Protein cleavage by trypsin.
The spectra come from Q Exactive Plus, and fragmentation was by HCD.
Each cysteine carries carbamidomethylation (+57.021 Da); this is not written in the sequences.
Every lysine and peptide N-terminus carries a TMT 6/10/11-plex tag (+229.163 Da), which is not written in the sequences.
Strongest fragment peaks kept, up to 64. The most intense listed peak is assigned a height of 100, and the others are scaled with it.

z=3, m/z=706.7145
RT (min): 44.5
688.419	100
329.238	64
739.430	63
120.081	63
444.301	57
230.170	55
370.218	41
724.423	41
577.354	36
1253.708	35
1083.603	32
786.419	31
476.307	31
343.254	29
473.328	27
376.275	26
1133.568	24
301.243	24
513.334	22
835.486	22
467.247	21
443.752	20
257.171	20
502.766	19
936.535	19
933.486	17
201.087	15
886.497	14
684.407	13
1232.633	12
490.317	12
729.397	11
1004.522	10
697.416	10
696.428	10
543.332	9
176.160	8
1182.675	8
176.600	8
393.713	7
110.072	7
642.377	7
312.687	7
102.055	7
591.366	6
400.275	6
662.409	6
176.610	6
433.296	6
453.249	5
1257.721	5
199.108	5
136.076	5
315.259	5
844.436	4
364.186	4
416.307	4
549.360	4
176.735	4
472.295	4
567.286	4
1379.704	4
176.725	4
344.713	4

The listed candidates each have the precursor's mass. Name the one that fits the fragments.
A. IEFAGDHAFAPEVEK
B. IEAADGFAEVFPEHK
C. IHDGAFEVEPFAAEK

It is B, IEAADGFAEVFPEHK. A count of matched b and y ions gives 3 for A, 18 for B and 2 for C.

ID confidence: 0.99
Fragment ions:
* 376.275 = y1
* 513.334 = y2
* 257.171 = y2++
* 642.377 = y3
* 739.430 = y4
* 370.218 = y4++
* 886.497 = y5
* 443.752 = y5++
* 343.254 = b1
* 472.295 = b2
* 543.332 = b3
* 729.397 = b5
* 786.419 = b6
* 933.486 = b7
* 1004.522 = b8
* 1133.568 = b9
* 1232.633 = b10
* 1379.704 = b11
* 312.687 = y3-H2O++
* 315.259 = a1
* 444.301 = a2
* 201.087 = internal EA
* 102.055 = imm. E
* 110.072 = imm. H
* 120.081 = imm. F
* 230.170 = tag ion
Probable co-eluting peptide: VFTFPTGGK [z=2] - y2 433.296, b2 476.307, y3 490.317, b3 577.354, y4 591.366, y5 688.419, b4 724.423, y6 835.486, y7 936.535, y8 1083.603